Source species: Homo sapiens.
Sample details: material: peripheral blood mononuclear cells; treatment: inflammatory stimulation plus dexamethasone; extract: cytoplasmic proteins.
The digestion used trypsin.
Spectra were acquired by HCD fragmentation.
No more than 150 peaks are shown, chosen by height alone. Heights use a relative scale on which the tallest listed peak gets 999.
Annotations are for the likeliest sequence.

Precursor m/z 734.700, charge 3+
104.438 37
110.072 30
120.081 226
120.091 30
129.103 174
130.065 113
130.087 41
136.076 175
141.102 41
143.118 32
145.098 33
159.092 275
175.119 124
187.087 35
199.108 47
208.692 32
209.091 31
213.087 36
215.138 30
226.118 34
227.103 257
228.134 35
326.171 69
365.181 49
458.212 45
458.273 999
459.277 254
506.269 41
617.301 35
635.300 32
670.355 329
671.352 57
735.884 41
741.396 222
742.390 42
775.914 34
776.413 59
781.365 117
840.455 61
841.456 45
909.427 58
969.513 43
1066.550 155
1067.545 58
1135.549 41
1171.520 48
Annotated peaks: 175.119: y1, 458.273: y4, 670.355: y6, 741.396: y7, 840.455: y8, 969.513: y9, 1066.550: y10, 506.269: b5, 635.300: b6, 1135.549: b10, 617.301: b6-18, 145.098: a2, 199.108: int. PE-28, 209.091: int. PE-18, 213.087: int. PD, 227.103: int. PE, 326.171: int. PEV, 136.076: Imm-Y, 159.092: Imm-W, 459.277: y4 M+1, 671.352: y6 M+1, 841.456: y8 M+1, 1067.545: y10 M+1
Candidate sequences:
  ATGYLELSNWPEVAPDPSVR at M+1 90%
Matched intensity: 71%
Species: Homo sapiens
Neutral mass: 2201.078 Da (M+1 peak)
Order taken from the database: A1-L5, L7-W10, P15-D16, P17-V19